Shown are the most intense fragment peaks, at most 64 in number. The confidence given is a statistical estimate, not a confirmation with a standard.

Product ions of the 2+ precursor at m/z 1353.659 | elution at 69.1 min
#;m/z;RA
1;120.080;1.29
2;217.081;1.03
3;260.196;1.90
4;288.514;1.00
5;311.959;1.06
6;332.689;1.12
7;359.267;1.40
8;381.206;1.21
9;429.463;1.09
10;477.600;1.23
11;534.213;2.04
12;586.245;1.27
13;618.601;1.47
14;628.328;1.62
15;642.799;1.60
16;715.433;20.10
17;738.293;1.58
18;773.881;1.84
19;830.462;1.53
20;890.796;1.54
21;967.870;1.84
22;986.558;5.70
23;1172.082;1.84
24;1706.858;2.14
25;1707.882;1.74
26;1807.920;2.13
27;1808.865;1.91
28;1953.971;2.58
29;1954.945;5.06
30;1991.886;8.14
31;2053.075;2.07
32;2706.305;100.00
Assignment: FSESTTVFTGQC(+57.02)FIDRNGK(+43.01)EVLK
Probability: 0.35
Close rivals: other (prob. 0.65)
Marked peaks: 2706.31 [parent], 986.56 [y8], 1954.95 [y16], 1706.86 [y14], 1807.92 [y15], 534.21 [b5-H2O], 260.20 [y2], 1172.08 [y20++], 830.46 [y7], 359.27 [y3], 120.08 [immonium F]

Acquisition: The study's record names Homo sapiens and Mus musculus. Protease used: trypsin. Tandem mass spectra were obtained on Q Exactive.